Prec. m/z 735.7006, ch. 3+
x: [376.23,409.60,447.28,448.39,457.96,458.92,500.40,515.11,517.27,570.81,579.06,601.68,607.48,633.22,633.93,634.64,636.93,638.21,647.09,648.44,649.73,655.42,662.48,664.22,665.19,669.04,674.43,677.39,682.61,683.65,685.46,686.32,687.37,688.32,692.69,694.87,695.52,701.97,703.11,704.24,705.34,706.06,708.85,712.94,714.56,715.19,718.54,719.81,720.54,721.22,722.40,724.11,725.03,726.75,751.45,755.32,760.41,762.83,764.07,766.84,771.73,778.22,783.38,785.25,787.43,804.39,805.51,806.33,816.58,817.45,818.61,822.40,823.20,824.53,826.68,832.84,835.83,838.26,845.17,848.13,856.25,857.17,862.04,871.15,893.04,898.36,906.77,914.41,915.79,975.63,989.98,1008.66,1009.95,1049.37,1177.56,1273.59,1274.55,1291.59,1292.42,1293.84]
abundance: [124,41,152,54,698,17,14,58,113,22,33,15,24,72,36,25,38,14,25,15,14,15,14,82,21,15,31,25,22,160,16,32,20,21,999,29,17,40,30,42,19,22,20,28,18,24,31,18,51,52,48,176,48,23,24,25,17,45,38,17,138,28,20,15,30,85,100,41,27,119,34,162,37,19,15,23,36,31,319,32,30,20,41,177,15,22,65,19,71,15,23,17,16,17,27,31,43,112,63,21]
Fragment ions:
ion	m/z
y_1	376.23
y_2	447.28
y_3	633.22
y_4	720.54
y_5	817.45
y_6^2+	457.96
y_10^2+	692.69
y_12^2+	771.73
y_13^2+	845.17
b_5	517.27
b_6	664.22
b_7	721.22
b_8	822.40
b_11	1177.56
b_12	1291.59
b_8-18	804.39
b_8-17	805.51
b_16-18^2+	871.15
y_10-18^2+ or y_10-17^2+	683.65
y_2 isotope	448.39
b_6 isotope	665.19
b_8-17 isotope	806.33
y_5 isotope	818.61
b_8 isotope	823.20
b_12 isotope	1292.42
Proposed peptide: MASNIFGTPEENPPSWAK(tmt), high
Theoretical neutral mass: 2204.0775 Da; Mass error: +1.1 ppm; Intensity explained: 65%; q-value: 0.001; Order not shown by the fragments: M1-I5, P9-E11

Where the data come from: Organisms in this study: Homo sapiens and Mus musculus. Enzymatic digestion was performed using trypsin. MS2 fragmentation method: CID. Low-resolution MS/MS; allow 0.5 m/z on fragment masses.